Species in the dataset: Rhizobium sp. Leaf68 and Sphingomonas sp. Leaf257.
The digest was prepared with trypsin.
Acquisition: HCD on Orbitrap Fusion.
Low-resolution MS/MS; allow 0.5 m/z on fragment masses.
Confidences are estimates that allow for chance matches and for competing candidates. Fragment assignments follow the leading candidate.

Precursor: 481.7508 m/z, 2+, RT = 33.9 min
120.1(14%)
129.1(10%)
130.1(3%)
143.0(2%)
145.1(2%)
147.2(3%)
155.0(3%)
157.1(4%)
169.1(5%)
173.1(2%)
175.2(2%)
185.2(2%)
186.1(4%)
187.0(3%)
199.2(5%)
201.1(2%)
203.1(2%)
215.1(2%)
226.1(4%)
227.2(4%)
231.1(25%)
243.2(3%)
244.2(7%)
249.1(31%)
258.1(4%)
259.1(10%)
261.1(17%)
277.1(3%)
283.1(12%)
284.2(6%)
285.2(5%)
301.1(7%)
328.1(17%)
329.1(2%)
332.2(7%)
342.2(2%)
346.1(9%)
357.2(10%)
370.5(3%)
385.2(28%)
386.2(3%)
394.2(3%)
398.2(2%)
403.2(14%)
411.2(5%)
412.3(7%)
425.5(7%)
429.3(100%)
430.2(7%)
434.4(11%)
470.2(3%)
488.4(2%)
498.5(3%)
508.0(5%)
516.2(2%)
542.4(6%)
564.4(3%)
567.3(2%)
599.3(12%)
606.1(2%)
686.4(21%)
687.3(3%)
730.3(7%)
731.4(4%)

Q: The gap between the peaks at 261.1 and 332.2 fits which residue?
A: Gap 71.1: alanine (A), residue mass 71.0.

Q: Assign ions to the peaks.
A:
147.2	y1
261.1	y2
332.2	y3
429.3	y4
542.4	y5
599.3	y6
686.4	y7
277.1	b2
129.1	y1-H2O
243.2	y2-H2O
244.2	y2-NH3
412.3	y4-NH3
259.1	b2-H2O
346.1	b3-H2O
403.2	b4-H2O
516.2	b5-H2O
249.1	a2
120.1	immonium F
430.2	y4 iso1
687.3	y7 iso1

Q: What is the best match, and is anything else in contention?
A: EFSGLPANK, secure, 99%

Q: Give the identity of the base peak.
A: m/z 429.3 is identified as y4, representing the last 4 residues (PANK), charge 1+.

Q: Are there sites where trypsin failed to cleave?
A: No, none.